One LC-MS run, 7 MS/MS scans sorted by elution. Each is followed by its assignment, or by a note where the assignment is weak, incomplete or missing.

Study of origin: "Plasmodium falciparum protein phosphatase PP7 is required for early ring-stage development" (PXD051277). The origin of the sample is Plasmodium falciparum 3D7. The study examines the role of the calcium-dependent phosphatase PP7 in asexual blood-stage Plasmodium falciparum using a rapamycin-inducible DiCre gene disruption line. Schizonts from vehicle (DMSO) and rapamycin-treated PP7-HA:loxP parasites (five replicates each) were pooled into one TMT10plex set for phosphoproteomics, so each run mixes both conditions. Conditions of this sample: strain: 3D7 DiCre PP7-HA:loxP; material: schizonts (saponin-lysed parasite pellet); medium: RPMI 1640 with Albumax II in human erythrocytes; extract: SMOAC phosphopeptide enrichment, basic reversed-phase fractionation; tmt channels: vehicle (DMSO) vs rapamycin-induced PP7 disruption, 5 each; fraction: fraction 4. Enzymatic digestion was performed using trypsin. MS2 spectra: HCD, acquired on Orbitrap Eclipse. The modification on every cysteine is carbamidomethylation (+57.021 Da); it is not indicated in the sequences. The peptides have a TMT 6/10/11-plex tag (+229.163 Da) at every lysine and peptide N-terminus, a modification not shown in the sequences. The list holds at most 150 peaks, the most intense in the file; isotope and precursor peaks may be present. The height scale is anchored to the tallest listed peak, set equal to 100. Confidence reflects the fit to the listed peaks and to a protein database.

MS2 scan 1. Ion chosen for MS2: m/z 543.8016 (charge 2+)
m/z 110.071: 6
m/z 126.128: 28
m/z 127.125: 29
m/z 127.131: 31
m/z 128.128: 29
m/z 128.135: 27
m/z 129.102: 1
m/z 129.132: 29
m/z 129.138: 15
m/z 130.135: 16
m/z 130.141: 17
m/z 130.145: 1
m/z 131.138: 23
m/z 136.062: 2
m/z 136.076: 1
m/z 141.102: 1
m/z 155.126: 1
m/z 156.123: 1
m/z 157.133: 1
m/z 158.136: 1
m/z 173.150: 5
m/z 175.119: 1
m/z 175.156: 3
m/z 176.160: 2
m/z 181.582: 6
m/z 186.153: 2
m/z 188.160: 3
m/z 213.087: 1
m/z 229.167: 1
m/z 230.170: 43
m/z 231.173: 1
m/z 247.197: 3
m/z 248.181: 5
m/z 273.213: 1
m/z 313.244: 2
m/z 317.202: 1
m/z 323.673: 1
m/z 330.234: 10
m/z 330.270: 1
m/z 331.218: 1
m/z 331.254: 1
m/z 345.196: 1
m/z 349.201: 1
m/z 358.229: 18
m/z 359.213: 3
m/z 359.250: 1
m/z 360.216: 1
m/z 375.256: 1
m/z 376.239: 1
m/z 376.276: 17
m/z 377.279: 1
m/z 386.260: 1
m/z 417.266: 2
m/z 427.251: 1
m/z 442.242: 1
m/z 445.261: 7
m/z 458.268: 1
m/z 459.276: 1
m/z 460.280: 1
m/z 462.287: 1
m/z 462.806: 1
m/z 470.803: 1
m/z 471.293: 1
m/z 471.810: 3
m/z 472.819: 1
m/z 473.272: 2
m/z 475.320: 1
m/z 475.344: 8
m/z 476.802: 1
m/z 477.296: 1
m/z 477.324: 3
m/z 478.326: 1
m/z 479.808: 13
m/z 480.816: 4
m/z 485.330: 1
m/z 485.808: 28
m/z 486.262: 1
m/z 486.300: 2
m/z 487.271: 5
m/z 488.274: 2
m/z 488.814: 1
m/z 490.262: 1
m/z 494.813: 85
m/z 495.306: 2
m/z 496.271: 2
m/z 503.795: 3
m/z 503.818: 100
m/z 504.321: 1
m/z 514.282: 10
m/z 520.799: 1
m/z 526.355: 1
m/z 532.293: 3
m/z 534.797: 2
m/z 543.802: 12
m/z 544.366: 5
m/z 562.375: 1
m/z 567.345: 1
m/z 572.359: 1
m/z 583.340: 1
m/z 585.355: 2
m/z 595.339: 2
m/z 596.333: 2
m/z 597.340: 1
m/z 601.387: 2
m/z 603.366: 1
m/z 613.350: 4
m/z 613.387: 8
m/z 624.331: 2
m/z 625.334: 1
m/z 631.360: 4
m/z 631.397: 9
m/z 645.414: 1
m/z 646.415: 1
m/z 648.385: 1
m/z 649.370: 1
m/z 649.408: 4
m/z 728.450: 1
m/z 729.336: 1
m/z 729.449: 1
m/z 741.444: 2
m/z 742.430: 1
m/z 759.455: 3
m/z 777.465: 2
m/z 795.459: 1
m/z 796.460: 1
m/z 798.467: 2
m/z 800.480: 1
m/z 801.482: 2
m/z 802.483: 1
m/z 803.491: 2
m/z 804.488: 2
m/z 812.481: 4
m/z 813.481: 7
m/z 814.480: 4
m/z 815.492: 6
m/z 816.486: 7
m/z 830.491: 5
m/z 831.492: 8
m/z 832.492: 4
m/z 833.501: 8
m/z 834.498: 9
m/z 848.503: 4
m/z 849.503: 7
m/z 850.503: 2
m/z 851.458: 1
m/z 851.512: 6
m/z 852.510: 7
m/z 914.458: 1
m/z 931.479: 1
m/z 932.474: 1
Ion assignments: none made
Proposed sequence: unassigned

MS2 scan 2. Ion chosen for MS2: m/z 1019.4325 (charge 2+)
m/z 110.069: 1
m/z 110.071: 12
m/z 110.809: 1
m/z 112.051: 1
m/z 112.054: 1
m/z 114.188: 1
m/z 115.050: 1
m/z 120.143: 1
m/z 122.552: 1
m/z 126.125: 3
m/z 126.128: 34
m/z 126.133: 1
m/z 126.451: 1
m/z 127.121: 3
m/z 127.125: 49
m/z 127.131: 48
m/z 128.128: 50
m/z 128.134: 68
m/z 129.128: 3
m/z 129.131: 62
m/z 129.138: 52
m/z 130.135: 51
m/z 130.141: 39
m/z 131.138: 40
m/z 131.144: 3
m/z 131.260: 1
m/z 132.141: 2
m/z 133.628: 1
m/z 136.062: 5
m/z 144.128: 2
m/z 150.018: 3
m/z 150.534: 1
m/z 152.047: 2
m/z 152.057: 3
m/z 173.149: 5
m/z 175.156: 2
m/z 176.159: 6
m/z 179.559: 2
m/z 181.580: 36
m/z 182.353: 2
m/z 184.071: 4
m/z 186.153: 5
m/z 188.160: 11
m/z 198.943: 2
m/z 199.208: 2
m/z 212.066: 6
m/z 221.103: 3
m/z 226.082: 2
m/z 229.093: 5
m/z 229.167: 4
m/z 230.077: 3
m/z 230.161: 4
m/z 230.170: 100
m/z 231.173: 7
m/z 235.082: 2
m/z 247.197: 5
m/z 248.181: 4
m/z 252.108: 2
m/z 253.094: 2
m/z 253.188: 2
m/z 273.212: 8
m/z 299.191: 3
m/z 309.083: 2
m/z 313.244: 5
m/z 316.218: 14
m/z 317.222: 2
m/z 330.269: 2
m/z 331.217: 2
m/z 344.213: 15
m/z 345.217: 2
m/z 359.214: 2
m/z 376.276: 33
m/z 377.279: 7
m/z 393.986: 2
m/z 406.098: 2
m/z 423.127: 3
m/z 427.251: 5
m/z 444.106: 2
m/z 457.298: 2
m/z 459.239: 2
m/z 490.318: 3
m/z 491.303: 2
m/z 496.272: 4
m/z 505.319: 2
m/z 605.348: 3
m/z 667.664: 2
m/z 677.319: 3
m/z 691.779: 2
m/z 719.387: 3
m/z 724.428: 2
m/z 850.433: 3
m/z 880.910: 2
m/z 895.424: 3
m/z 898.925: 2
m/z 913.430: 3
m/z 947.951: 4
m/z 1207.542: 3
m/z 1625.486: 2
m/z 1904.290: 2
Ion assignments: reporter ion = 126.125, reporter ion = 126.128, reporter ion = 126.133, reporter ion = 127.121, reporter ion = 127.125, reporter ion = 127.131, reporter ion = 128.128, reporter ion = 128.134, reporter ion = 129.128, reporter ion = 129.131, reporter ion = 129.138, reporter ion = 130.135, reporter ion = 130.141, reporter ion = 131.138, reporter ion = 131.144, reporter ion isotope = 132.141, whole tag = 230.170, whole tag isotope = 231.173, a1 = 316.218, a1 isotope = 317.222, b1 = 344.213, b1 isotope = 345.217, y1 = 376.276, y1 isotope = 377.279, y2 = 491.303, y3 = 605.348, y4 = 719.387, y5 = 850.433, y8-H2O = 1207.542
Proposed sequence: NMS(ph)NGNNM(ox)MNNDK (0.55); alternatively NM(ox)S(ph)NGNNMMNNDK (0.10)
The peaks do not settle the modification site.

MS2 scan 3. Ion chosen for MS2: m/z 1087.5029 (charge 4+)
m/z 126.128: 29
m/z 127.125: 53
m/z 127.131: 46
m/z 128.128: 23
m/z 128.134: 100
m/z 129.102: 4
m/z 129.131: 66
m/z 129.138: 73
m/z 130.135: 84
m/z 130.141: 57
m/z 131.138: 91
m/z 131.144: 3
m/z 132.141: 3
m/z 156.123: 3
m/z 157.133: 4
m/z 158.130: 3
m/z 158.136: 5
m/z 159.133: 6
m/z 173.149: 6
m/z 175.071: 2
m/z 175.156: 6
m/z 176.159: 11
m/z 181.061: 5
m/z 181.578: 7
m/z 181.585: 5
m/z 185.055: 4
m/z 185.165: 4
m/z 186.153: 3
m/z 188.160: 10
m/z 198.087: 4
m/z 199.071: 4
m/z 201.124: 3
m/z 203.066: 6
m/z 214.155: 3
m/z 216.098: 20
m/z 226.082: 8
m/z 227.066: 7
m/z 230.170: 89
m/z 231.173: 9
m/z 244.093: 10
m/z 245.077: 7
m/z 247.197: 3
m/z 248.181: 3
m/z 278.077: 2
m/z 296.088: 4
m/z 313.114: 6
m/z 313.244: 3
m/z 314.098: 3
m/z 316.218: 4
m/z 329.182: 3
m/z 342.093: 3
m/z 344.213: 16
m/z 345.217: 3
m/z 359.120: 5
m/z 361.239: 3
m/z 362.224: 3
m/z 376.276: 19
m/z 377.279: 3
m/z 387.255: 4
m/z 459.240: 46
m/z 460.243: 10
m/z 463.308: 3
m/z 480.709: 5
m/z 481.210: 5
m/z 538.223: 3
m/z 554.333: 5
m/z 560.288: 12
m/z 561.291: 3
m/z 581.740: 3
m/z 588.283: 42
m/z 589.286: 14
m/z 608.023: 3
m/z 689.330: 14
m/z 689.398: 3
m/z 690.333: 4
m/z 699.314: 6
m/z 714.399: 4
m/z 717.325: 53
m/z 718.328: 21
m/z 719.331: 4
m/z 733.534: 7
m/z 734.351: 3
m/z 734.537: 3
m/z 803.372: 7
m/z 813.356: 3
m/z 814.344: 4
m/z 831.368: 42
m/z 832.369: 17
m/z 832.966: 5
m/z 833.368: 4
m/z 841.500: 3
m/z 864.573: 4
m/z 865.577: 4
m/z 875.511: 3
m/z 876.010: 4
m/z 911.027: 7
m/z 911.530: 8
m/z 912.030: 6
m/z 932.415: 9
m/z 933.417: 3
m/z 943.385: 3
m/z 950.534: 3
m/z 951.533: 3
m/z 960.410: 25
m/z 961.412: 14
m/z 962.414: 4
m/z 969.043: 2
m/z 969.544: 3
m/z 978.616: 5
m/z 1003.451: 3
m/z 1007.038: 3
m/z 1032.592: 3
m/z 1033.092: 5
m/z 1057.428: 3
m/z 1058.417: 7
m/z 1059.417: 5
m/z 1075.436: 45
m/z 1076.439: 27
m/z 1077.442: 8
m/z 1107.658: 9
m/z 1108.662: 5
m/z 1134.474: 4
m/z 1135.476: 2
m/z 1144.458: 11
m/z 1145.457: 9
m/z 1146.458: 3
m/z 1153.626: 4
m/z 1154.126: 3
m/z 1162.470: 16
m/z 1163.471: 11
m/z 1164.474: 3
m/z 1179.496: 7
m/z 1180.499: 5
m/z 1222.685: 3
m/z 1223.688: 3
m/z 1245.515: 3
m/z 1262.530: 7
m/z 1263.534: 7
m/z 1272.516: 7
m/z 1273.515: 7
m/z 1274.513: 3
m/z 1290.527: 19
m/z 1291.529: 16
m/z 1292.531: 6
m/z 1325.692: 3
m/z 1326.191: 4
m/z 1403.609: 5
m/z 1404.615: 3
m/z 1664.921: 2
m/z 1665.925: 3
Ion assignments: reporter ion = 126.128, reporter ion = 127.125, reporter ion = 127.131, reporter ion = 128.128, reporter ion = 128.134, reporter ion = 129.131, reporter ion = 129.138, reporter ion = 130.135, reporter ion = 130.141, reporter ion = 131.138, reporter ion = 131.144, reporter ion isotope = 132.141, whole tag = 230.170, whole tag isotope = 231.173, a1 = 316.218, b1 = 344.213, b1 isotope = 345.217, y1 = 376.276, y1 isotope = 377.279, b2 = 459.240, b2 isotope = 460.243, a3 = 560.288, a3 isotope = 561.291, b3 = 588.283, b3 isotope = 589.286, a4 = 689.330, a4 isotope = 690.333, b4-H2O = 699.314, b4 = 717.325, b4 isotope = 718.328, b4 2nd isotope = 719.331, a6 = 932.415, a6 isotope = 933.417, b6-NH3 = 943.385, b6 = 960.410, b6 isotope = 961.412, b6 2nd isotope = 962.414
Proposed sequence: NDEEENEAS(ph)DLMITYCDRHVS(ph)LINILVNM(ox)FK (0.35); alternatively NDEEENEAS(ph)DLMIT(ph)YCDRHVSLINILVNM(ox)FK (0.15); alternatively NDEEENEAS(ph)DLMITY(ph)CDRHVSLINILVNM(ox)FK (0.15); alternatively NDEEENEASDLMITY(ph)CDRHVS(ph)LINILVNM(ox)FK (0.10)
The peaks do not settle the modification site.

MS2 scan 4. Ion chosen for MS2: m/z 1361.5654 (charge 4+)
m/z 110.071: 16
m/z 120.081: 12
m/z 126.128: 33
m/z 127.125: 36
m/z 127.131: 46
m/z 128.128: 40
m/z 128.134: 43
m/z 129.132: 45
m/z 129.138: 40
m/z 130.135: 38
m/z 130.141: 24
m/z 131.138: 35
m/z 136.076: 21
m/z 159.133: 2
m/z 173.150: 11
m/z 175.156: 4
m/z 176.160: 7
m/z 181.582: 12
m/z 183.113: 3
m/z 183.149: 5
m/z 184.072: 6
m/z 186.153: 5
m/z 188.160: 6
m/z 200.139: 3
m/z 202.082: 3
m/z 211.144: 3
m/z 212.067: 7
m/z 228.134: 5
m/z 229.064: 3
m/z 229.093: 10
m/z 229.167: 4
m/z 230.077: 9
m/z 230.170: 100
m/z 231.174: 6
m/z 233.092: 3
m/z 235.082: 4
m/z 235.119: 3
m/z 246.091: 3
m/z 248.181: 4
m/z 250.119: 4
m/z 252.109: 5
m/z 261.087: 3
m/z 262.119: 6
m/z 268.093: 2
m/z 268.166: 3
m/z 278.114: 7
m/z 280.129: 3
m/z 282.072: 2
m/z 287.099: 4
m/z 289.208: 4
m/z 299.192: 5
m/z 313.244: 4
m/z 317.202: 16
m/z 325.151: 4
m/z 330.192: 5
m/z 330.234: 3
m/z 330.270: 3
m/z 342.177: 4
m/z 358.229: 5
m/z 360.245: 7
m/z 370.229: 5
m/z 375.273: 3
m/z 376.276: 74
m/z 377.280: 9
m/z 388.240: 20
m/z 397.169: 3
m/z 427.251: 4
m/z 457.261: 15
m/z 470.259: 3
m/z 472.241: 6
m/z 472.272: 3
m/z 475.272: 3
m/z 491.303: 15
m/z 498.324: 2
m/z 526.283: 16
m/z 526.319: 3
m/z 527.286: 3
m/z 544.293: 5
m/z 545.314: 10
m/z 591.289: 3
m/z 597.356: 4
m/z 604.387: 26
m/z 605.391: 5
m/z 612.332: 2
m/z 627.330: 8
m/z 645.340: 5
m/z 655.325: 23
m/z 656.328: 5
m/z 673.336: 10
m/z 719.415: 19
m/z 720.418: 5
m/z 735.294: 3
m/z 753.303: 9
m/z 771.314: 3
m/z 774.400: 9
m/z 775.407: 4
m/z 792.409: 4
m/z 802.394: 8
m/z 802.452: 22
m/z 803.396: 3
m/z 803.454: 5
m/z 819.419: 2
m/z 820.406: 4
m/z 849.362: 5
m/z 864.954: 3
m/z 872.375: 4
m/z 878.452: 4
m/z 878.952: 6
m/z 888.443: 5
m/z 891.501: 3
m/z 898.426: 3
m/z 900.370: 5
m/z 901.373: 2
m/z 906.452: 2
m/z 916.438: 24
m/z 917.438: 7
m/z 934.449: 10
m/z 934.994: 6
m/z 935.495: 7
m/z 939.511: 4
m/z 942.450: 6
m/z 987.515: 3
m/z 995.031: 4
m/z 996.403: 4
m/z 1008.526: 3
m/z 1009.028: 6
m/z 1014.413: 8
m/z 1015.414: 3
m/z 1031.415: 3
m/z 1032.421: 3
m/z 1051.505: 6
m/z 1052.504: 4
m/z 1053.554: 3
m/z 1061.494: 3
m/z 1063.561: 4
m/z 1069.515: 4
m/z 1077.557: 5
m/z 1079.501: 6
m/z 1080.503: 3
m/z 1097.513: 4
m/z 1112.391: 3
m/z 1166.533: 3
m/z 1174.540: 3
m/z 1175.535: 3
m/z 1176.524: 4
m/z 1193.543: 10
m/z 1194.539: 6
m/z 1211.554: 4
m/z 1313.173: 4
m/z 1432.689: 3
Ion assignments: none made
Proposed sequence: none found

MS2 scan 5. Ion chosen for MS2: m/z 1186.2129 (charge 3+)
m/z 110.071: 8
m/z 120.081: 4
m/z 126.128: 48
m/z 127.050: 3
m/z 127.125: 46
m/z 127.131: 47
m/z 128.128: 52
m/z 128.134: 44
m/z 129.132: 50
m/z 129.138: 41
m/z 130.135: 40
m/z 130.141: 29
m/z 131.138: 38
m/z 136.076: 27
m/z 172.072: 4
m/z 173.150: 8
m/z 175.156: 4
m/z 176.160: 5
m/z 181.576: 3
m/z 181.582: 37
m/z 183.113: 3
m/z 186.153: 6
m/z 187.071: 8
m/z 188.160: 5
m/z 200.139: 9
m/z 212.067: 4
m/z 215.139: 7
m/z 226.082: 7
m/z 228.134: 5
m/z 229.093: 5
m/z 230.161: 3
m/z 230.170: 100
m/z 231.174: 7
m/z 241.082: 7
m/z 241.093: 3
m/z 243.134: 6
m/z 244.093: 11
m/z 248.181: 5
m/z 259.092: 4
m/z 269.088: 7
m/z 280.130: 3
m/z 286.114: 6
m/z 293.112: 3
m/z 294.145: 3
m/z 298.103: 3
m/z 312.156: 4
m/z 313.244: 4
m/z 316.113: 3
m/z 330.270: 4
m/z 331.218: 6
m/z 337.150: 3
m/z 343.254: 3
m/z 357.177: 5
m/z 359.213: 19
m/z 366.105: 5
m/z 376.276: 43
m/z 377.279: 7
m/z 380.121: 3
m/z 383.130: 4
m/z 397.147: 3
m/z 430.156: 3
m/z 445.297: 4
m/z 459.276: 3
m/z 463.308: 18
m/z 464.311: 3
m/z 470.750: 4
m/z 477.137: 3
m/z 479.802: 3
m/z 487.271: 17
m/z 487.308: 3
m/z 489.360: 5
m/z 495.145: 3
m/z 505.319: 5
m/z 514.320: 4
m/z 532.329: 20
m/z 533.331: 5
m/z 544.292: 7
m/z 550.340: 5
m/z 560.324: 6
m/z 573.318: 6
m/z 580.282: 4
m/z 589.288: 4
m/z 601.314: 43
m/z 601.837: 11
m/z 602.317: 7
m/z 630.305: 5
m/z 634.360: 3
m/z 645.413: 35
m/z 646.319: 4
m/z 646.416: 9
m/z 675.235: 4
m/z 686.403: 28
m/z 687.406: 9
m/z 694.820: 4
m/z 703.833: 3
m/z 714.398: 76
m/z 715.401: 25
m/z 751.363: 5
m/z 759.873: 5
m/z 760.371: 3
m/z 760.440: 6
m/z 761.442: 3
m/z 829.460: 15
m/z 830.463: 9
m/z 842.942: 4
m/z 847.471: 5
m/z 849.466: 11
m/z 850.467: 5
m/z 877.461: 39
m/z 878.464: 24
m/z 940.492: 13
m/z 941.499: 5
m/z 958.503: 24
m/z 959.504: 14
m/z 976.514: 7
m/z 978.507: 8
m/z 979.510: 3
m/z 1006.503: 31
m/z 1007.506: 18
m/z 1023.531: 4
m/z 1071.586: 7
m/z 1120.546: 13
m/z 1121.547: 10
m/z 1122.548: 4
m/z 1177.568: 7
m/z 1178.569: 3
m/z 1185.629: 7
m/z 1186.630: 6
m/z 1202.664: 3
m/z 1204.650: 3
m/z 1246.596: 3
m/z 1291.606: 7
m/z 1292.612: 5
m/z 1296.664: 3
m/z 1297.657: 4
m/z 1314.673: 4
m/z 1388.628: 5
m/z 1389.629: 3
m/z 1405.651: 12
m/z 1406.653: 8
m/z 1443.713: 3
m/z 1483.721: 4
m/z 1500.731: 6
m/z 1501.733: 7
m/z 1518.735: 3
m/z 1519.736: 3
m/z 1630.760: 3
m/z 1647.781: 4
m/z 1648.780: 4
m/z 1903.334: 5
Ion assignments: none made
Proposed sequence: not identified

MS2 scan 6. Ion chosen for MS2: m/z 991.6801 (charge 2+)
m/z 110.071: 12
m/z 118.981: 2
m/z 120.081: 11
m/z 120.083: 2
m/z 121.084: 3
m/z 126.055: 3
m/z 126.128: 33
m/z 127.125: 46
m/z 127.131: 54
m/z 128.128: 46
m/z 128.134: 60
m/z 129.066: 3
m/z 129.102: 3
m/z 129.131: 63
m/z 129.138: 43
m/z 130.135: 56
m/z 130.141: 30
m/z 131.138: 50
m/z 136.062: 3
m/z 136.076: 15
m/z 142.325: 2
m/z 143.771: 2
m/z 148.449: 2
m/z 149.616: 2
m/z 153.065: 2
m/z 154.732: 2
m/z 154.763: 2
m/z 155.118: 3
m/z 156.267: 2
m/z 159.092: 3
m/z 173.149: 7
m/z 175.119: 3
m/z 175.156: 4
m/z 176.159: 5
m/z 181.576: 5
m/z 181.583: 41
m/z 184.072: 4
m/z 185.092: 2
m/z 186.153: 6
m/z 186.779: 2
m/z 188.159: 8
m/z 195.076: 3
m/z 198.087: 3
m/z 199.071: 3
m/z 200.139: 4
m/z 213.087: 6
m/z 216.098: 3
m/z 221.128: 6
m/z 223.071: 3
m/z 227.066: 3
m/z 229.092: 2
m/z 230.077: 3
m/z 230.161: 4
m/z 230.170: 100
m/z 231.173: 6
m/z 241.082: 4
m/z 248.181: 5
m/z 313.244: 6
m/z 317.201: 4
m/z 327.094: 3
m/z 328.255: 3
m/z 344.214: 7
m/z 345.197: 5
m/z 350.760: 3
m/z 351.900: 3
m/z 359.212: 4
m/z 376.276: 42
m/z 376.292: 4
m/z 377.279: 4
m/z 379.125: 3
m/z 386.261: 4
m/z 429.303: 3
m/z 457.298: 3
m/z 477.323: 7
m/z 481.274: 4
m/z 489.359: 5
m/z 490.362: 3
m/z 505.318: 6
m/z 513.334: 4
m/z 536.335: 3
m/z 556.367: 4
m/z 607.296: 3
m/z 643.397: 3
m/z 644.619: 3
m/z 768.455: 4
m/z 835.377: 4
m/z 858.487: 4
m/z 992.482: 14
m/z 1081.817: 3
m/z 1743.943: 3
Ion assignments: none made
Proposed sequence: no confident match

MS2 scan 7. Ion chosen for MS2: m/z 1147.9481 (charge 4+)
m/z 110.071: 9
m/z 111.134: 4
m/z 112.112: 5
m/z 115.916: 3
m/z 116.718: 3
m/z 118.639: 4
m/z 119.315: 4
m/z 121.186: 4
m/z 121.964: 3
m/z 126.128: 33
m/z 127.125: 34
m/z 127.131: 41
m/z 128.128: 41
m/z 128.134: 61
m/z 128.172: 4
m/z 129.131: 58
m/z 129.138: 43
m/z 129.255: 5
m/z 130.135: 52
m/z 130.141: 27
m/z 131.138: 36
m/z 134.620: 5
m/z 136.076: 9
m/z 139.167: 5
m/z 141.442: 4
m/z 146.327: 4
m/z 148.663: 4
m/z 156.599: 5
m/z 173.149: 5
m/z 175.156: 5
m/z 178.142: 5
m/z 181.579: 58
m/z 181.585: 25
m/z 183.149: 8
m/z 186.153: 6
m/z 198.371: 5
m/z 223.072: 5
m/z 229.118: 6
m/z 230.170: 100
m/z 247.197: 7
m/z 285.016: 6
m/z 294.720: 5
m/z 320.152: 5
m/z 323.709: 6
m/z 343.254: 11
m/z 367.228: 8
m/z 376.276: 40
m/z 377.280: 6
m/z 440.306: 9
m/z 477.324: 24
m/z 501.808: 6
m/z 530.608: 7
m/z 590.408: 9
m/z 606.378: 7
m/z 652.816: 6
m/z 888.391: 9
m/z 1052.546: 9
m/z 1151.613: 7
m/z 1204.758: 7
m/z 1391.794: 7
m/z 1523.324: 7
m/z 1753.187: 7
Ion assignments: none made
Proposed sequence: no confident match